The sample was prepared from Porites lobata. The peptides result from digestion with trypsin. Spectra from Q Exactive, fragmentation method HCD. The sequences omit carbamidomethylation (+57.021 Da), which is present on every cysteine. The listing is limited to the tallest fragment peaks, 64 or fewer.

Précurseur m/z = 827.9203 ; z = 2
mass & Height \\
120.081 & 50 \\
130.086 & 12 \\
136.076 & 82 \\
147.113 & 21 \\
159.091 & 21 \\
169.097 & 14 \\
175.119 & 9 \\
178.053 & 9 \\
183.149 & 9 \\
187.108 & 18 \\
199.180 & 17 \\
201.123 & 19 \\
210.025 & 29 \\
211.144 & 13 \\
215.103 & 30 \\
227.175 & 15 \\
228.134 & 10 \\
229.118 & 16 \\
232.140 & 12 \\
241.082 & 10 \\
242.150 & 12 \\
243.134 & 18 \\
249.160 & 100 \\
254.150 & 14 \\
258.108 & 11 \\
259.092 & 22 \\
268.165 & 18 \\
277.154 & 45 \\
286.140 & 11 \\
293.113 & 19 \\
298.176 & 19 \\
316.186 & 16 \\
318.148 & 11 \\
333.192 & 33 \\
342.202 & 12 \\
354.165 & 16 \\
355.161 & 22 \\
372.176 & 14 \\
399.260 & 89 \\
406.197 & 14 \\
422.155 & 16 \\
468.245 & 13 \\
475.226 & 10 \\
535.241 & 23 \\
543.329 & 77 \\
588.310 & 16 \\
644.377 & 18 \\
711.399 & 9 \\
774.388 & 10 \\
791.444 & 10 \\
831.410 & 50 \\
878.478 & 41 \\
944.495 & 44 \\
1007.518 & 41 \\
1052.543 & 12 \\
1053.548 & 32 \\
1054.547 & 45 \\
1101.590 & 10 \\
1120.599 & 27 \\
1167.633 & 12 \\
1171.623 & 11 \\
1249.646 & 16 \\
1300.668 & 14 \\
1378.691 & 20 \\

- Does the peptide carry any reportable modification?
  Nope.

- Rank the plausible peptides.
  LYEELESFTPLWK
Confidence: firm, 99%
Other candidates: none

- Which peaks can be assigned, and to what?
  120.081 -> F immonium; 130.086 -> y1-NH3; 136.076 -> Y immonium; 147.113 -> y1; 159.091 -> W immonium; 183.149 -> int. PL-CO; 211.144 -> int. PL; 241.082 -> int. EE-H2O; 243.134 -> int. EL; 249.160 -> a2; 259.092 -> int. EE; 277.154 -> b2; 293.113 -> int. YE; 333.192 -> y2; 354.165 -> int. EEL-H2O; 372.176 -> int. EEL; 406.197 -> b3; 422.155 -> int. YEE; 535.241 -> b4; 543.329 -> y4; 644.377 -> y5; 791.444 -> y6; 878.478 -> y7; 1007.518 -> y8; 1120.599 -> y9; 1249.646 -> y10; 1378.691 -> y11

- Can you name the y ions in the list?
  y1, y2, y4, y5, y6, y7, y8, y9, y10 and y11.